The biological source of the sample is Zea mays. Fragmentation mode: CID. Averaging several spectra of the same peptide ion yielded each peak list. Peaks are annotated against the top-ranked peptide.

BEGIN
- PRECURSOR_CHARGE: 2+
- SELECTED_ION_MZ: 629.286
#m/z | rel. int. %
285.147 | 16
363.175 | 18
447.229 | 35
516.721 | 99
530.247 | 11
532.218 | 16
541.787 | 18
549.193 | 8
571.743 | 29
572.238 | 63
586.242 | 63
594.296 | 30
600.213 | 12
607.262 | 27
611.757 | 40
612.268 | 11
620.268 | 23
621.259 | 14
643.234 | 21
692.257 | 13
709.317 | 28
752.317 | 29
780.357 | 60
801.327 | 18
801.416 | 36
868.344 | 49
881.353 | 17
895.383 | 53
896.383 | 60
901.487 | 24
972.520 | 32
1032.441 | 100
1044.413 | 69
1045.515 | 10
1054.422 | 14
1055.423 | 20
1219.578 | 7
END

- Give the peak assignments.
  447.229	y4
594.296	y5
709.317	y6
780.357	y7
895.383	y8
1032.441	y9
516.721	y9²⁺
363.175	b3
868.344	b8
1054.422	b9
571.743	y10-H2O²⁺
572.238	y10-NH3²⁺
620.268	parent-H2O²⁺
896.383	y8+i

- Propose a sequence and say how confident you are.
  PQHDADFGWGK
Match confidence: 99%

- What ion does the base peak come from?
  m/z: 1032.441 | Ion: y9 | Description: the last 9 residues (HDADFGWGK), charge 1+

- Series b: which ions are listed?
  b3, b8 and b9.

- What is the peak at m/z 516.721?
  m/z 516.721 corresponds to y9²⁺, i.e. the last 9 residues (HDADFGWGK), charge 2+.

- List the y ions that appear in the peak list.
  y4, y5, y6, y7, y8 and y9.